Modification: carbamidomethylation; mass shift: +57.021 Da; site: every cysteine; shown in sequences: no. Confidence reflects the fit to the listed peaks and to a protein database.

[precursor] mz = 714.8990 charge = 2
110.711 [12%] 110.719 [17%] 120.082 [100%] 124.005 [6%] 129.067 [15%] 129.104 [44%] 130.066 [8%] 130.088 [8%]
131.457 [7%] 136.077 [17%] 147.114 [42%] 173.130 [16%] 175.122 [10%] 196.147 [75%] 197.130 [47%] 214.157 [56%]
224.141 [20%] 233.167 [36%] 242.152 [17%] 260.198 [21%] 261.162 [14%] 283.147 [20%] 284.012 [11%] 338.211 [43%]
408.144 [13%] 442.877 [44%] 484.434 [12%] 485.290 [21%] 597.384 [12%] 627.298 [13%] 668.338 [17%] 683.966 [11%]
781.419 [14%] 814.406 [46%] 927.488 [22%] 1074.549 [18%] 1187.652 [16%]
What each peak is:
y1 +K: 147.114
y2 +I: 260.198
y6: 814.406
y7 +L: 927.488
y8 +F: 1074.549
y9 +L: 1187.652
b2 +QI: 242.152
y1-H2O: 129.104
y1-NH3: 130.088
b2-H2O: 224.141
b3-NH3: 338.211
b5-H2O: 597.384
a2: 214.157
internal LF-CO: 233.167
internal LF: 261.162
internal YED: 408.144
imm(F): 120.082
imm(Y): 136.077
Proposed peptides:
- QILFLFYEDIK: secure, 99%
Modified residues: none | Calculated monoisotopic mass: 1427.7701 Da | Matched intensity: 59% | Source protein: Sulfotransferase 1C2 (SULT1C2, O00338) | Protein positions: 188-198 | Organism: Homo sapiens | Order not fixed by the main ion series: Q1-I2, F6-D9

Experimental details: Organism: Homo sapiens. Spectra were acquired by HCD fragmentation.